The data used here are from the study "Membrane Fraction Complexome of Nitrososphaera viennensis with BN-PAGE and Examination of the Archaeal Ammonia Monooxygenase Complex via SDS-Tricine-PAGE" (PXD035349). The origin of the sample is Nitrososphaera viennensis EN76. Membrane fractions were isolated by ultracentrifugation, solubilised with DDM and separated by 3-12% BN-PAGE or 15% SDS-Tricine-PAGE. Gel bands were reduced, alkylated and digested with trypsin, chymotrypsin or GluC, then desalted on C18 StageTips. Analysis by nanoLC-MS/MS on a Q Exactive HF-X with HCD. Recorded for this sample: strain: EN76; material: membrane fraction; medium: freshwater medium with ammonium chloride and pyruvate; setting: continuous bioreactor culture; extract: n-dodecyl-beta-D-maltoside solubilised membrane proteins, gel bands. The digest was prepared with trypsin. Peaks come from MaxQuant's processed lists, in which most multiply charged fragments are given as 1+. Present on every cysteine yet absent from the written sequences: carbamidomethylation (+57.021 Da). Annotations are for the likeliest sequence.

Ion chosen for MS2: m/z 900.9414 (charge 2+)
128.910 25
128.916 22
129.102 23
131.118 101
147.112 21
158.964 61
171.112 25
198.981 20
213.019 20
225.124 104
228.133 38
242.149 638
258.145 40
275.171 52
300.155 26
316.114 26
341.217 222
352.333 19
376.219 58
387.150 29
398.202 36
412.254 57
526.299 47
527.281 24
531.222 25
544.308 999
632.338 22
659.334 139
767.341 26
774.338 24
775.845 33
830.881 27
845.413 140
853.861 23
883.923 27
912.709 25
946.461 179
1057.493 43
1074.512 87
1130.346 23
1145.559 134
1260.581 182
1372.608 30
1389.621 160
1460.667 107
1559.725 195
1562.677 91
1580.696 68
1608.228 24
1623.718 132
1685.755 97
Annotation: {"y(1) +K": 147.112, "y(2) +Q": 275.171, "y(3) +T": 376.219, "y(5) +PA": 544.308, "y(6) +D": 659.334, "y(7) +W": 845.413, "y(8) +T": 946.461, "y(9) +Q": 1074.512, "y(10) +A": 1145.559, "y(11) +D": 1260.581, "y(12) +E": 1389.621, "y(13) +A": 1460.667, "y(14) +V": 1559.725, "b(2) +LQ": 242.149, "b(3) +V": 341.217, "b(4) +A": 412.254, "y(1)-18": 129.102, "y(2)-17": 258.145, "y(5)-18": 526.299, "y(5)-17": 527.281, "y(9)-17": 1057.493, "y(12)-17": 1372.608, "b(2)-17": 225.124, "internal-VA": 171.112, "internal-QV": 228.133, "internal-VAE": 300.155, "internal-AED": 316.114, "internal-AEDA": 387.150, "internal-PATQ": 398.202, "internal-QTWD": 531.222}
First choice: LQVAEDAQTWDPATQK - very high, 99%
Cleavages seen: 13 of 15 | From protein: Peptide/opine/nickel ABC uptake transporter, substrate-binding protein (NVIE_016160, A0A060HK31) | Protein positions: 461-476 | Observed mass: 1799.868 Da